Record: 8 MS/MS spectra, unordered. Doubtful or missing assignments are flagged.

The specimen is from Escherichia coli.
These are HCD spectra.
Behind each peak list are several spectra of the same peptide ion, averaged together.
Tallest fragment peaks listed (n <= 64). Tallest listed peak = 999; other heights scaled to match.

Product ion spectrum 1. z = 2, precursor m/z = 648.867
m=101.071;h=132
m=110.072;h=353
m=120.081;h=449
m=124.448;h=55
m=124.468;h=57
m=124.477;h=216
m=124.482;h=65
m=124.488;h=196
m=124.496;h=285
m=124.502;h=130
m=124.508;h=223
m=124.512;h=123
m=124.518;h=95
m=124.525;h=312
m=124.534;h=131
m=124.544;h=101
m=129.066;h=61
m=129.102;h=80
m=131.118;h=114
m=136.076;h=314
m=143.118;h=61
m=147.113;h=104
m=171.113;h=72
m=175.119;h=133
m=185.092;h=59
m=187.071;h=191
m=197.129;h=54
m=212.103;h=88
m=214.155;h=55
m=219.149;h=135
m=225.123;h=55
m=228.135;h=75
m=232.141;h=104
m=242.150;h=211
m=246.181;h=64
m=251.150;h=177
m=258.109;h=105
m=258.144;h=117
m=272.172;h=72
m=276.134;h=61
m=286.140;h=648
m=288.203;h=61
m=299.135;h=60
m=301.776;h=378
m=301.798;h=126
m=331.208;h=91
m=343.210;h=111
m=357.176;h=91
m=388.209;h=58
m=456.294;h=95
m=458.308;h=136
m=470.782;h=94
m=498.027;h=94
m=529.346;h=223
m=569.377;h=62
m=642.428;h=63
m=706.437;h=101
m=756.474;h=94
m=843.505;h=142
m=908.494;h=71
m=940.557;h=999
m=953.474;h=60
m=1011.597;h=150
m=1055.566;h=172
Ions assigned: 175.119 is y(1) +R; 232.141 is y(2) +G; 331.208 is y(3) +V; 458.308 is y(4) +I(me); 529.346 is y(5) +A; 642.428 is y(6) +L; 756.474 is y(7) +N; 843.505 is y(8) +S; 940.557 is y(9) +P; 470.782 is y(9)^2; 1011.597 is y(10) +A; 187.071 is b(2) +AD; 286.140 is b(3) +V; 357.176 is b(4) +A; 258.144 is a(3); 299.135 is internal-PSN
Best candidate: ADVAPSNLAI(me)VGR, probability 0.99
Modifications: methylation on I10
Order taken from the database: A1-D2

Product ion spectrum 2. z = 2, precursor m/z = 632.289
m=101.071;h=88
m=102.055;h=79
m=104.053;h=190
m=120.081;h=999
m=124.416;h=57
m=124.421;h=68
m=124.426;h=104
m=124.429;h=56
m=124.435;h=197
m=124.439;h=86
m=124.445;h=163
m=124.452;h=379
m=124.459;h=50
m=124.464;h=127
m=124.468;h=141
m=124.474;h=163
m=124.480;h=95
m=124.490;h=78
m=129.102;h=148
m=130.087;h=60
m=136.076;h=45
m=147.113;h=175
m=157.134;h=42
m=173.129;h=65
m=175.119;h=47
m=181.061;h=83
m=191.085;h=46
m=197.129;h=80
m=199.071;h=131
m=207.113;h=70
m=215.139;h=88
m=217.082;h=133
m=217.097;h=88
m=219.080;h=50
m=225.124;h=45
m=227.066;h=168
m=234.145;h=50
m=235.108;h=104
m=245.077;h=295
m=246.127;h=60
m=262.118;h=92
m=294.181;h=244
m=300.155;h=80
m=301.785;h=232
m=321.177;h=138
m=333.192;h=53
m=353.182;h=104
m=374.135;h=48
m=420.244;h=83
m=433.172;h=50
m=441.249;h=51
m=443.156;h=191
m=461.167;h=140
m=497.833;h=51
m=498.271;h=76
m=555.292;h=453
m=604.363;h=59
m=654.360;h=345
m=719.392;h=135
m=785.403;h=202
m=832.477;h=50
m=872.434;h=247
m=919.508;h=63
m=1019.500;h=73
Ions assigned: 147.113 is y(1) +K; 294.181 is y(2) +F; 441.249 is y(3) +F; 498.271 is y(4) +G; 555.292 is y(5) +G; 654.360 is y(6) +V; 785.403 is y(7) +M; 872.434 is y(8) +S; 1019.500 is y(9) +F; 245.077 is b(2) +ED; 129.102 is y(1)-H2O; 130.087 is y(1)-NH3; 227.066 is b(2)-H2O; 374.135 is b(3)-H2O; 461.167 is b(4)-H2O; 102.055 is a(1); 217.082 is a(2); 191.085 is internal-SM-CO; 207.113 is internal-FS-CO; 217.097 is internal-FS-H2O; 219.080 is internal-SM; 235.108 is internal-FS; 262.118 is internal-GGF; 104.053 is M immonium; 120.081 is F immonium
Best candidate: EDFSMVGGFFK, probability 0.99
Modifications: none
Order taken from the database: E1-D2

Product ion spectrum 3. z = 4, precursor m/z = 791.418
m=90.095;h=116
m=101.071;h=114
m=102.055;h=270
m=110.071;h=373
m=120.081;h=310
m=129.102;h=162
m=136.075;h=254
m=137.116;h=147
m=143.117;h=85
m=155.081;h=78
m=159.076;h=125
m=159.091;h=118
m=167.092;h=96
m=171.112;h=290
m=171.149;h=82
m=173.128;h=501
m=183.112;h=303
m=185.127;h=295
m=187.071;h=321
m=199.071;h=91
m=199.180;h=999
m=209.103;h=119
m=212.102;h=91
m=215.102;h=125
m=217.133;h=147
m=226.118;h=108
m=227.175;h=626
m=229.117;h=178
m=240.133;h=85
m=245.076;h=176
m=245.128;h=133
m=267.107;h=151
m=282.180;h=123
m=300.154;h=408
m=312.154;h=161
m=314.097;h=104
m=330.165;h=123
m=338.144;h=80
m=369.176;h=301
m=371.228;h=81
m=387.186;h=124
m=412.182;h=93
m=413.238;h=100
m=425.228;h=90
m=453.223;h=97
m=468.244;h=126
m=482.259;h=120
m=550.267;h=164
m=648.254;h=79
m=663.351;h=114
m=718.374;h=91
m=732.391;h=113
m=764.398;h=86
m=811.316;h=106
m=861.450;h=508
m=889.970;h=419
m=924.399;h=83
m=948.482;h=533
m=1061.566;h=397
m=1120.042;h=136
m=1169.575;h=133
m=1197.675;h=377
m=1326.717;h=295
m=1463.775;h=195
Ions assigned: 185.127 is y(1) +R(+10); 550.267 is y(4) +AMY; 663.351 is y(5) +L; 764.398 is y(6) +T; 861.450 is y(7) +P; 948.482 is y(8) +S; 1061.566 is y(9) +L; 1197.675 is y(10) +K(+8); 1326.717 is y(11) +E; 1463.775 is y(12) +H; 732.391 is y(12)^2; 889.970 is y(15)^2 +PFA; 1120.042 is y(19)^2; 1169.575 is y(20)^2 +V; 227.175 is b(2) +IL; 199.180 is a(2); 143.117 is internal-IG-CO; 159.076 is internal-GE-CO; 171.112 is internal-IG; 187.071 is internal-GE; 209.103 is internal-AH; 215.102 is internal-VD; 217.133 is internal-PF-CO; 229.117 is internal-EV; 245.076 is internal-DE; 245.128 is internal-PF; 267.107 is internal-HE; 300.154 is internal-IGE; 312.154 is internal-EVT-H2O; 330.165 is internal-EVT; 338.144 is internal-AHE; 387.186 is internal-GEVT; 413.238 is internal-LIGE; 453.223 is internal-PFAH; 718.374 is internal-PFAHEK(+8); 102.055 is E immonium; 110.071 is H immonium; 120.081 is F immonium; 136.075 is Y immonium
Best candidate: ILIGEVTVVDESEPFAHEK(+8)LSPTLAMYR(+10), probability 0.99
Modifications: a heavy SILAC label on K19 and a heavy SILAC label on R28
Order taken from the database: I3-V8, D10-E13, P14-A16, A25-Y27

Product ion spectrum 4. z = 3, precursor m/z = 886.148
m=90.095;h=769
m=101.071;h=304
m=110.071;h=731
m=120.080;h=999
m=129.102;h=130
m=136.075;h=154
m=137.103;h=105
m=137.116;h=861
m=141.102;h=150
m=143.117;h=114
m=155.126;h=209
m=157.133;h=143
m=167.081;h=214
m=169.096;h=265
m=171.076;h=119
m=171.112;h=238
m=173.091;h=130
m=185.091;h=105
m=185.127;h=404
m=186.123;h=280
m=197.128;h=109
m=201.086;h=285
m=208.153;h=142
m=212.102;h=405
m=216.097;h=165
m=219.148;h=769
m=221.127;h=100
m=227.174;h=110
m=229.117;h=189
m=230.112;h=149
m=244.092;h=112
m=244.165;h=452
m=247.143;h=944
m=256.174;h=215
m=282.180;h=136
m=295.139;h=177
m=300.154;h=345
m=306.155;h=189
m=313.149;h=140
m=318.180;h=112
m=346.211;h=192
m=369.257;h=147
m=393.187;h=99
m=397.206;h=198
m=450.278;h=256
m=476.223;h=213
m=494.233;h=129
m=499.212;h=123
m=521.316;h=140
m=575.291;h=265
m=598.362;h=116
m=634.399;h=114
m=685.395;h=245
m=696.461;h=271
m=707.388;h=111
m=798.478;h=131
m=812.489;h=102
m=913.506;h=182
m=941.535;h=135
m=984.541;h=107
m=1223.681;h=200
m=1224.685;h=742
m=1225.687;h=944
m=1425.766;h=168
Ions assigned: 155.126 is y(1) +K(+8); 256.174 is y(2) +T; 369.257 is y(3) +L; 598.362 is y(5) +TQ; 685.395 is y(6) +S; 798.478 is y(7) +L; 913.506 is y(8) +D; 984.541 is y(9) +A; 137.116 is y(1)-H2O; 295.139 is internal-PNT-H2O; 300.154 is internal-ADL; 306.155 is internal-PAH; 313.149 is internal-PNT; 393.187 is internal-PAHS; 494.233 is internal-PAHST; 499.212 is internal-PNTAD; 101.071 is Q immonium; 110.071 is H immonium
Best candidate: DDVLLVPAHSTVLPNTADLSTQLTK(+8), probability 0.90
Modifications: a heavy SILAC label on K25
Order taken from the database: D1-T16, T21-Q22

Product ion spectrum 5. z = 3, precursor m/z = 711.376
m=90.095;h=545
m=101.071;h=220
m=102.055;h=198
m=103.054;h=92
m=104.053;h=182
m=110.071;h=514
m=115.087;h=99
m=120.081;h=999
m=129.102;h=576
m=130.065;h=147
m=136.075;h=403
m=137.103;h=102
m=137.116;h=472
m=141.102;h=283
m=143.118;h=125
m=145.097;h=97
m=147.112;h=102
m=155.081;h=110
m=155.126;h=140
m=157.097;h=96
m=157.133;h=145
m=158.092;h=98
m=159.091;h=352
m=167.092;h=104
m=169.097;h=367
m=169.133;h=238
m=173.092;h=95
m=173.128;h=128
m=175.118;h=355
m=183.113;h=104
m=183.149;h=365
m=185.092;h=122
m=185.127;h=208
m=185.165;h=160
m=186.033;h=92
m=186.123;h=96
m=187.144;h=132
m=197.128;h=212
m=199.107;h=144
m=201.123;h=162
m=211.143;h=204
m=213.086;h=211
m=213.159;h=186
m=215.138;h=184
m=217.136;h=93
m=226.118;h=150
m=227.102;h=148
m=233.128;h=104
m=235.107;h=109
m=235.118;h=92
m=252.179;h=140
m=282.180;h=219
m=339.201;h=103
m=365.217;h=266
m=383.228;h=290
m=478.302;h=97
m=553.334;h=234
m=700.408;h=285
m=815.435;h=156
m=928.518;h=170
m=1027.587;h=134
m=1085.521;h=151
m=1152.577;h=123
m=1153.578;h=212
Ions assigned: 175.118 is y(1) +R; 1152.577 is y(10); 158.092 is y(1)-NH3; 101.071 is a(2); 102.055 is E immonium; 136.075 is Y immonium; 159.091 is W immonium
Best candidate: AGLT(carb)LGVDPLGGSGIEYWKR, probability 0.60; another sequence or form, probability 0.40

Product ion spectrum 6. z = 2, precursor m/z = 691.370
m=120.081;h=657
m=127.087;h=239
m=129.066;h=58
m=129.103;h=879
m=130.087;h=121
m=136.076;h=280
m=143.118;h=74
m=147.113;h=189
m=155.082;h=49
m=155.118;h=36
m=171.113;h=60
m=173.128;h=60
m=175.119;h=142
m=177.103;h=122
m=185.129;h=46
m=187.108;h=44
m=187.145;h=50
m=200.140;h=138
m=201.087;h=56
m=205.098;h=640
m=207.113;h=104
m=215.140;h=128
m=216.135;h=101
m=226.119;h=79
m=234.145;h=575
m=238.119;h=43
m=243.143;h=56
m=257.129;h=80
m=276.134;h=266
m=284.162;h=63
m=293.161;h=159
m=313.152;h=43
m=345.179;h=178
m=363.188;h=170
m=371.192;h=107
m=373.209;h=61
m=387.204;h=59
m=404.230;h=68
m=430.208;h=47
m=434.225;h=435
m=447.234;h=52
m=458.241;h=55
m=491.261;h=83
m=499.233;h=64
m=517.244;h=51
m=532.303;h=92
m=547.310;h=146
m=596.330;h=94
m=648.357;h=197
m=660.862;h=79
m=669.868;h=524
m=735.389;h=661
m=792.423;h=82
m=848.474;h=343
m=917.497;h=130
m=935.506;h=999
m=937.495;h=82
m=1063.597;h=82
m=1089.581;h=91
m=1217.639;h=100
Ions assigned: 147.113 is y(1) +K; 234.145 is y(2) +S; 363.188 is y(3) +E; 434.225 is y(4) +A; 547.310 is y(5) +I; 648.357 is y(6) +T; 735.389 is y(7) +S; 848.474 is y(8) +I; 935.506 is y(9) +S; 205.098 is b(2) +FG; 276.134 is b(3) +A; 447.234 is b(4) +K(carb); 129.103 is y(1)-H2O; 130.087 is y(1)-NH3; 216.135 is y(2)-H2O; 345.179 is y(3)-H2O; 917.497 is y(9)-H2O; 1089.581 is y(10)-NH3; 430.208 is b(4)-NH3; 517.244 is b(5)-NH3; 177.103 is a(2); 129.066 is internal-GA; 185.129 is internal-IA; 187.145 is internal-TI-CO; 201.087 is internal-AE; 215.140 is internal-TI; 243.143 is internal-AK(carb); 373.209 is internal-STIA; 387.204 is internal-GAK(carb)S; 120.081 is F immonium
Best candidate: FGAK(carb)SISTIAESK, probability 0.98
Modifications: carbamylation on K4
Order taken from the database: F1-G2

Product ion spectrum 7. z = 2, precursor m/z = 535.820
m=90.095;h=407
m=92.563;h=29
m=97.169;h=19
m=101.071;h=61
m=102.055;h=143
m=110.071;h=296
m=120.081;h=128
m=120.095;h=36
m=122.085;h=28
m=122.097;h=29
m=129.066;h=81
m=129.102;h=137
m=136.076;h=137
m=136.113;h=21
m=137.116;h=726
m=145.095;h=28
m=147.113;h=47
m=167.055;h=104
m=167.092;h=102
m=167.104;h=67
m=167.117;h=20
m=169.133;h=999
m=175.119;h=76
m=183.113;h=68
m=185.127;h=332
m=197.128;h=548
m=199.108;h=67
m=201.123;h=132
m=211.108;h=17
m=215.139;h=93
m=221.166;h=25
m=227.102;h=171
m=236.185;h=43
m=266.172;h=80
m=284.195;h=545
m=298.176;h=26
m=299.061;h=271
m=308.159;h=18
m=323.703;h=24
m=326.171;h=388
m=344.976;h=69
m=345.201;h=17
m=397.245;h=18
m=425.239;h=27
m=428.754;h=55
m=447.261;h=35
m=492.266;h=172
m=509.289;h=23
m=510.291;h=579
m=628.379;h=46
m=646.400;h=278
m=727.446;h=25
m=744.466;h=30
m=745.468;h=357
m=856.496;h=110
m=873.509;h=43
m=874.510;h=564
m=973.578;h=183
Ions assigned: 185.127 is y(1) +R(+10); 284.195 is y(2) +V; 510.291 is y(4) +PE; 646.400 is y(5) +K(+8); 323.703 is y(5)^2; 745.468 is y(6) +V; 874.510 is y(7) +E; 973.578 is y(8) +V; 197.128 is b(2) +PV; 326.171 is b(3) +E; 425.239 is b(4) +V; 167.117 is y(1)-H2O; 856.496 is y(7)-H2O; 428.754 is y(7)-H2O^2; 308.159 is b(3)-H2O; 169.133 is a(2); 298.176 is a(3); 397.245 is a(4); 199.108 is internal-PE-CO; 227.102 is internal-PE; 236.185 is internal-VK(+8); 102.055 is E immonium
Best candidate: PVEVK(+8)PEVR(+10), probability 0.99
Modifications: a heavy SILAC label on K5 and a heavy SILAC label on R9
Order taken from the database: P6-E7

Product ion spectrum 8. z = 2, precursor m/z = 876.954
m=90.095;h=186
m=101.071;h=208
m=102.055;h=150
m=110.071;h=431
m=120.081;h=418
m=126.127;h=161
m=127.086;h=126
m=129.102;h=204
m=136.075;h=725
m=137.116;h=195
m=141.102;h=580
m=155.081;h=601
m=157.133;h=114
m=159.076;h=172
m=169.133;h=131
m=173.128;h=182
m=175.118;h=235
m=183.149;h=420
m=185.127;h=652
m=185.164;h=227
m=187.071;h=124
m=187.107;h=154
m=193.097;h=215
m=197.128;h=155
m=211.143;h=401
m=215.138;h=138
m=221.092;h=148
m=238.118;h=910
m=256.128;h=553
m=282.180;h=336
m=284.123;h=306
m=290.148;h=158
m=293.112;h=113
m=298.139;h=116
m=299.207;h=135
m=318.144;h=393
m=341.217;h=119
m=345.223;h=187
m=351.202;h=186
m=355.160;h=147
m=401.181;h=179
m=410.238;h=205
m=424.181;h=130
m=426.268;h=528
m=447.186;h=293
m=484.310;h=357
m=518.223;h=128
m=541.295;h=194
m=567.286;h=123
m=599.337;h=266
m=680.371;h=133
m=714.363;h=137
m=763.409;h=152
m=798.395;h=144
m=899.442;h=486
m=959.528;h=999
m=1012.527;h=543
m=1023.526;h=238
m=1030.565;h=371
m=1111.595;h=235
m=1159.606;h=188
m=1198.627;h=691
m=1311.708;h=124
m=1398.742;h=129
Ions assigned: 185.127 is y(1) +R(+10); 426.268 is y(3) +LQ; 541.295 is y(4) +D; 798.395 is y(6) +QE; 899.442 is y(7) +T; 1012.527 is y(8) +I; 1111.595 is y(9) +V; 1198.627 is y(10) +S; 1311.708 is y(11) +I; 1398.742 is y(12) +S; 187.071 is b(2) +DA; 284.123 is b(3) +P; 355.160 is b(4) +A; 424.181 is b(5)-H2O; 159.076 is a(2); 256.128 is a(3); 101.071 is Q immonium; 102.055 is E immonium
Best candidate: DAPASISVITQEDLQR(+10), probability 0.99
Modifications: a heavy SILAC label on R16
Order taken from the database: D1-A2, Q11-E12, L14-Q15